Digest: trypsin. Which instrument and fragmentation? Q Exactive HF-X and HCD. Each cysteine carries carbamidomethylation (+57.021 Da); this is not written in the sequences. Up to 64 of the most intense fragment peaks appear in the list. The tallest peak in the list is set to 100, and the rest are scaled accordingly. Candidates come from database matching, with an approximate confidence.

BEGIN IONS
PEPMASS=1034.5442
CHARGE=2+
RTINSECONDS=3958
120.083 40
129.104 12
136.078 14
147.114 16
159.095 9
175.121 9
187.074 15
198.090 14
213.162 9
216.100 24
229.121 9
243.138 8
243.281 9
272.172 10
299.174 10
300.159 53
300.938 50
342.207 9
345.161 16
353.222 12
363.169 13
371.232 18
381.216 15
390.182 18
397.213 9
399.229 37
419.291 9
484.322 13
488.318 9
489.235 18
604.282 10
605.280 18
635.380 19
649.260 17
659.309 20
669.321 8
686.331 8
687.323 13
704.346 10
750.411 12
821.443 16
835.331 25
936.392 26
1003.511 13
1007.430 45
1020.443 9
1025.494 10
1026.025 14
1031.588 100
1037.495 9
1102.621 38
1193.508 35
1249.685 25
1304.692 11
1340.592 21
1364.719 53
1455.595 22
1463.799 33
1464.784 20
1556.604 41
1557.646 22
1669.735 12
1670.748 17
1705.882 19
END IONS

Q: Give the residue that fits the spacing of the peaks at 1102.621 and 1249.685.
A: Observed difference: 147.064. Matching residue: phenylalanine (F). Residue mass: 147.068.

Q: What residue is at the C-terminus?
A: K, that is, lysine.

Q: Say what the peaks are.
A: 147.114 -> y1 +K, 488.318 -> y4 +DLL, 635.380 -> y5 +F, 750.411 -> y6 +D, 821.443 -> y7 +A, 1031.588 -> y9 +PI, 1102.621 -> y10 +A, 1249.685 -> y11 +F, 1364.719 -> y12 +D, 1463.799 -> y13 +V, 1705.882 -> y16 +GGQ, 216.100 -> b2 +NT, 363.169 -> b3 +F, 605.280 -> b6 +GGQ, 704.346 -> b7 +V, 1037.495 -> b10 +DFA, 129.104 -> y1-H2O, 198.090 -> b2-H2O, 345.161 -> b3-H2O, 686.331 -> b7-H2O, 687.323 -> b7-NH3, 1020.443 -> b10-NH3, 1026.025 -> precursor-NH3^2, 342.207 -> internal DLL, 353.222 -> internal APIA, 390.182 -> internal FGGQ, 397.213 -> internal PIAD, 659.309 -> internal PIADFD, 120.083 -> immonium F

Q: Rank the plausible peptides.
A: NTFGGQVDFAPIADFDLLK (high, 90%)
Looks chimeric with: EGLVITDFWATWCGPCR/2 at m/z 1034.48, with 175.121 -> y1, 187.074 -> b2, 300.159 -> b3, 399.229 -> b4, 649.260 -> y5, 936.392 -> y7, 1007.430 -> y8, 1193.508 -> y9, 1669.735 -> y13